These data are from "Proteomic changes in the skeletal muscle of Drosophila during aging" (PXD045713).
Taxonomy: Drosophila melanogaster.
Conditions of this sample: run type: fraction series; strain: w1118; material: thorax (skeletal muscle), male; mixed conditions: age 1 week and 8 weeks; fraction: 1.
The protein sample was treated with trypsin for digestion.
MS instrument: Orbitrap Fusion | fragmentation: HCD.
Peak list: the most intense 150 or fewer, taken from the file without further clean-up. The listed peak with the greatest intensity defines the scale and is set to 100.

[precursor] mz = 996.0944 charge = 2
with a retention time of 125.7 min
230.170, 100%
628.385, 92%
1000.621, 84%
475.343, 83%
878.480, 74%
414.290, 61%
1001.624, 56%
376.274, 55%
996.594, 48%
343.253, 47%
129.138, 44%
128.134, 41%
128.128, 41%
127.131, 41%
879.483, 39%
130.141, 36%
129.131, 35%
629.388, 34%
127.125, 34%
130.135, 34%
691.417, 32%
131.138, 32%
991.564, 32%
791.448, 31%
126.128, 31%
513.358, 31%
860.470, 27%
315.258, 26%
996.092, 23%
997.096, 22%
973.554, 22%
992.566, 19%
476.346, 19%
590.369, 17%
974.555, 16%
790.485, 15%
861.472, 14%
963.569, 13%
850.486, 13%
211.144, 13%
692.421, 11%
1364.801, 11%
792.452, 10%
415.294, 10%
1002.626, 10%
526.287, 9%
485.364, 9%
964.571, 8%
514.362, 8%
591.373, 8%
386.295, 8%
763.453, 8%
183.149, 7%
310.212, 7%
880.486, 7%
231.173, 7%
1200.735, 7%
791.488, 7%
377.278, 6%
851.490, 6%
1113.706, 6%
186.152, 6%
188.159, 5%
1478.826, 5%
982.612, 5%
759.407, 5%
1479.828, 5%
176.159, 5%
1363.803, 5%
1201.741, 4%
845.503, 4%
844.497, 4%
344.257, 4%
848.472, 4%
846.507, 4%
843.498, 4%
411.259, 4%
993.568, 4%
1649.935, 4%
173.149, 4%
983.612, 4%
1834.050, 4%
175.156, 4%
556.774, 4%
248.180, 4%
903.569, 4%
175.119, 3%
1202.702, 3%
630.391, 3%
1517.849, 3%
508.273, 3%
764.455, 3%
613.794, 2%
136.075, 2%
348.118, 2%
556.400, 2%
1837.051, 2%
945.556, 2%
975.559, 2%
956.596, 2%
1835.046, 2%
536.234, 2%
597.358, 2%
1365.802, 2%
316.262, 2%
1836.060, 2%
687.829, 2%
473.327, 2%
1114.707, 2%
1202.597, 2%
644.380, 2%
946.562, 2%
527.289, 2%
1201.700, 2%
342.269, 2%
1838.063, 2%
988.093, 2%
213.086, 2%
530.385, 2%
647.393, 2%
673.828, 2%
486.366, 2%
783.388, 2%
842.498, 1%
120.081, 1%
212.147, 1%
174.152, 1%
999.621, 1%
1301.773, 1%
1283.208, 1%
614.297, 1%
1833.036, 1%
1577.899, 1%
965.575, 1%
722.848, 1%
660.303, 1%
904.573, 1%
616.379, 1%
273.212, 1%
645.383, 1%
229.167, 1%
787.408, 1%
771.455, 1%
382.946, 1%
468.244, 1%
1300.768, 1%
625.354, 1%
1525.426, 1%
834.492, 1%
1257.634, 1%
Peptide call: (+229.16)-LAVDYSIPLVTDVK(+229.16)
ID confidence: almost certain, 99%
Other possibilities: n/a
PTMs: a TMT 6/10/11-plex tag on the N-terminus and a TMT 6/10/11-plex tag on K14; Formula: C87[13C]8H157N17[15N]2O26; Calculated mass: 1990.1756 Da; Mass error: -0.7 ppm; Explained intensity: 92%; Cleavages seen: 13 of 13; Precursor neutral mass: 1990.174 Da
Peak annotations: 376.274 [y1+], 475.343 [y2+], 590.369 [y3+], 691.417 [y4+], 790.485 [y5+], 903.569 [y6+], 1000.621 [y7+], 1113.706 [y8+], 1200.735 [y9+], 1363.803 [y10+], 1478.826 [y11+], 1577.899 [y12+], 343.253 [b1+], 414.290 [b2+], 513.358 [b3+], 628.385 [b4+], 791.448 [b5+], 878.480 [b6+], 991.564 [b7+], 1201.700 [b9+], 1300.768 [b10+], 982.612 [y7-H2O+], 860.470 [b6-H2O+], 973.554 [b7-H2O+], 315.258 [a1+], 386.295 [a2+], 485.364 [a3+], 763.453 [a5+], 850.486 [a6+], 963.569 [a7+], 996.092 [p++], 183.149 [internal IP-CO], 211.144 [internal IP], 310.212 [internal PLV], 411.259 [internal SIPL], 526.287 [internal PLVTD], 625.354 [internal PLVTDV], 136.075 [imm Y], 230.170 [whole tag], 126.128 [tag reporter], 127.125 [tag reporter], 127.131 [tag reporter], 128.128 [tag reporter], 128.134 [tag reporter], 129.131 [tag reporter], 129.138 [tag reporter], 130.135 [tag reporter], 130.141 [tag reporter], 131.138 [tag reporter], 212.147 [internal IP 13C], 231.173 [whole tag 13C], 316.262 [a1+ 13C], 344.257 [b1+ 13C], 377.278 [y1+ 13C], 415.294 [b2+ 13C], 476.346 [y2+ 13C], 486.366 [a3+ 13C], 514.362 [b3+ 13C], 527.289 [internal PLVTD 13C], 591.373 [y3+ 13C], 629.388 [b4+ 13C], 630.391 [b4+ 13C2], 692.421 [y4+ 13C], 764.455 [a5+ 13C], 791.488 [y5+ 13C], 792.452 [b5+ 13C], 851.490 [a6+ 13C], 861.472 [b6-H2O+ 13C], 879.483 [b6+ 13C], 880.486 [b6+ 13C2], 904.573 [y6+ 13C], 964.571 [a7+ 13C], 965.575 [a7+ 13C2], 974.555 [b7-H2O+ 13C], 975.559 [b7-H2O+ 13C2], 983.612 [y7-H2O+ 13C], 992.566 [b7+ 13C], 993.568 [b7+ 13C2], 996.594 [p++ 13C], 997.096 [p++ 13C2], 1001.624 [y7+ 13C], 1002.626 [y7+ 13C2], 1114.707 [y8+ 13C], 1201.741 [y9+ 13C], 1301.773 [b10+ 13C], 1479.828 [y11+ 13C]